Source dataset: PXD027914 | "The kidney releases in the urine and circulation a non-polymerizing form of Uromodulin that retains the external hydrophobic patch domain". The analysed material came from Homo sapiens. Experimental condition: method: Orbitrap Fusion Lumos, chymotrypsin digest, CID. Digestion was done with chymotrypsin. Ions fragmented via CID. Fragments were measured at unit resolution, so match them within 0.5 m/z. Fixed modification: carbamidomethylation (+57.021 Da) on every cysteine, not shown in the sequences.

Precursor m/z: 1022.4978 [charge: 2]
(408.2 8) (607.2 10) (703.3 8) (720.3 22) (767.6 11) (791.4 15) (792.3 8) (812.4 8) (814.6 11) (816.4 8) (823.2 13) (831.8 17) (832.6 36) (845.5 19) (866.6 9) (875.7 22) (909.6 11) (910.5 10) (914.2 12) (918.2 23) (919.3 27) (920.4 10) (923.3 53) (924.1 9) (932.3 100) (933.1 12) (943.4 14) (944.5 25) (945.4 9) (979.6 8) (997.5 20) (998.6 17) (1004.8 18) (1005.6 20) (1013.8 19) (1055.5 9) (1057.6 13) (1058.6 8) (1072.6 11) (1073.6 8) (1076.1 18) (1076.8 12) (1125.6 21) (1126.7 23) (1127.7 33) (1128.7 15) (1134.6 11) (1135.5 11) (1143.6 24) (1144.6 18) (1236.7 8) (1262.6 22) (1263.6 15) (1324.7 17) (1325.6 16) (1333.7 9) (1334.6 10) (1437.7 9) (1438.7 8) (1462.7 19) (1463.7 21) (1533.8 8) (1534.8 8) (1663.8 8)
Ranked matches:
- AQYEDIAQKSKAEAESLY (prob. 0.99)
Mods: none
Chemical formula: C89H138N22O33
Theoretical neutral mass: 2042.9797 Da
Matched intensity: 47%
Backbone bonds with an ion: 12 of 17
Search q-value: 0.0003
Source protein: Keratin, type II cytoskeletal 1 (KRT1, P04264)
Residues: 356-373
Protein's organism: Homo sapiens
Measured neutral mass: 2042.981 Da
Order not shown by the fragments: A1-Q2, Y3-D5, E15-L17
What each peak is: 910.5 y8, 997.5 y9, 1125.6 y10, 1324.7 y12, 1437.7 y13, 923.3 y16++, 607.2 b5, 720.3 b6, 791.4 b7, 919.3 b8, 1134.6 b10, 1262.6 b11, 1333.7 b12, 1462.7 b13, 1533.8 b14, 932.3 b17++, 1236.7 y11-NH3, 1663.8 y15-H2O, 703.3 b6-NH3, 1013.8 precursor-H2O++, 792.3 b7 isotope, 920.4 b8 isotope, 1263.6 b11 isotope, 1325.6 y12 isotope, 1438.7 y13 isotope, 1463.7 b13 isotope